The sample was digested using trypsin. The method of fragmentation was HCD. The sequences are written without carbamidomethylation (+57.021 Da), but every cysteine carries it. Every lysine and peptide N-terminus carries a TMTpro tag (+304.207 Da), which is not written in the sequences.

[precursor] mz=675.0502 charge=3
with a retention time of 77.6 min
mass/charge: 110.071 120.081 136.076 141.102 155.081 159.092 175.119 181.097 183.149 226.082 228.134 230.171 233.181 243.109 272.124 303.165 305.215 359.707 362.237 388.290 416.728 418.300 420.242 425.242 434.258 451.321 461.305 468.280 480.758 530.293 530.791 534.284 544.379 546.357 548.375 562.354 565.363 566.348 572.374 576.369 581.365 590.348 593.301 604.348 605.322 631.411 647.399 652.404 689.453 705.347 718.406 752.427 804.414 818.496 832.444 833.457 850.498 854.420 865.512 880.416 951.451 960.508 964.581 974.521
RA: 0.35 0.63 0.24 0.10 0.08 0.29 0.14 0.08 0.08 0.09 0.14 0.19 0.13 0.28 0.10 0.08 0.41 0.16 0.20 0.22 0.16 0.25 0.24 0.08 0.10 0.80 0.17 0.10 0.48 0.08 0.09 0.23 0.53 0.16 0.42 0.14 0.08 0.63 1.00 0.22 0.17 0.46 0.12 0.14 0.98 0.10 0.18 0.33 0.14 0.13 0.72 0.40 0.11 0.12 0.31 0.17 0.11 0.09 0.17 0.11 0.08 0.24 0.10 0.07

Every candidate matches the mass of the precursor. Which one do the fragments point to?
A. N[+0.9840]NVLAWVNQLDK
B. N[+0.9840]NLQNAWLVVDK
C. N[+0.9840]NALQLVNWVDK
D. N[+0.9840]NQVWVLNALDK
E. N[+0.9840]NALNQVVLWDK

N[+0.9840]NALNQVVLWDK, labeled E. Looking at matched b and y ions, we get 4 for A, 5 for B, 6 for C, 4 for D and 11 for E.

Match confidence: 85%
Interpreted peaks:
159.092,immonium W
305.215,tag ion
420.242,b1
451.321,y1
534.284,b2
566.348,y2
605.322,b3
718.406,b4
752.427,y3
832.444,b5
865.512,y4
960.508,b6
964.581,y5